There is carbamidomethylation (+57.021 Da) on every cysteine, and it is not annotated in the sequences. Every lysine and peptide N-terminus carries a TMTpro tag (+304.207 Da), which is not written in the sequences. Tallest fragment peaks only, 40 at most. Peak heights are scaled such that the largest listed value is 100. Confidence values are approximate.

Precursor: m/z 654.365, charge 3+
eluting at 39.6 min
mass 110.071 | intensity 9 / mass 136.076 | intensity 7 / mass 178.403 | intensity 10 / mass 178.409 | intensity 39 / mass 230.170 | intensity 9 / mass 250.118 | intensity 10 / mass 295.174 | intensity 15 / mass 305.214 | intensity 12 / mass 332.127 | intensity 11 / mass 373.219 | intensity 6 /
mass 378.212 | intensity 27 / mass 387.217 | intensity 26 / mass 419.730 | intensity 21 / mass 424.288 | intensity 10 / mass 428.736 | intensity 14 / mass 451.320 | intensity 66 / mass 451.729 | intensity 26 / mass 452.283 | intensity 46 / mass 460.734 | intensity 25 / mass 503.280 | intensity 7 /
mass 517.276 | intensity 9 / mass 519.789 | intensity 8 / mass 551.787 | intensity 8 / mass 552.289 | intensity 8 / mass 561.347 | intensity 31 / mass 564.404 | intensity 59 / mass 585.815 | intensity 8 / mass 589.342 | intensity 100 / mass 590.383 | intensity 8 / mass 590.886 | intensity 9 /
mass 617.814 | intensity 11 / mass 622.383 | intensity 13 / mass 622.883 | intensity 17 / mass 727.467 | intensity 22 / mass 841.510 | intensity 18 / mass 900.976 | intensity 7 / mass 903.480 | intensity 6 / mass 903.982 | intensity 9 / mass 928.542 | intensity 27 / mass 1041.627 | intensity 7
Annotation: y1 at 451.320, y2 at 564.404, y3 at 727.467, y4 at 841.510, y5 at 928.542, y6 at 1041.627, b1 at 452.283, b2 at 589.342, b2^2 at 295.174, b4^2 at 387.217, b5^2 at 460.734, b6^2 at 517.276, b8^2 at 617.814, b4-18^2 at 378.212, b5-18^2 at 451.729, b7-18^2 at 551.787, a1 at 424.288, a2 at 561.347, internal-PSM[Oxidation] at 332.127, imm(H) at 110.071, imm(Y) at 136.076, intact tag at 305.214, b7-18^2 13C at 552.289
Top candidate: FHPSM[Oxidation]LSNYLK
Probability: 99%
PTMs: oxidation on M5
Chemical formula: C78[13C]14H143N17[15N]4O23S
Theoretical neutral mass: 1960.0737 Da
Intensity explained: 74%
Protein: mRNA-capping enzyme (RNGTT, O60942)
Location: 45-55
Taxon: Homo sapiens
Order not fixed by the main ion series: P3-S4

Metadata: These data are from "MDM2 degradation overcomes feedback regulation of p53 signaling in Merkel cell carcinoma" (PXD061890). Sample from Homo sapiens. For digestion, trypsin was used. The peptide ions were fragmented by HCD; the mass spectrometer was Orbitrap Fusion Lumos.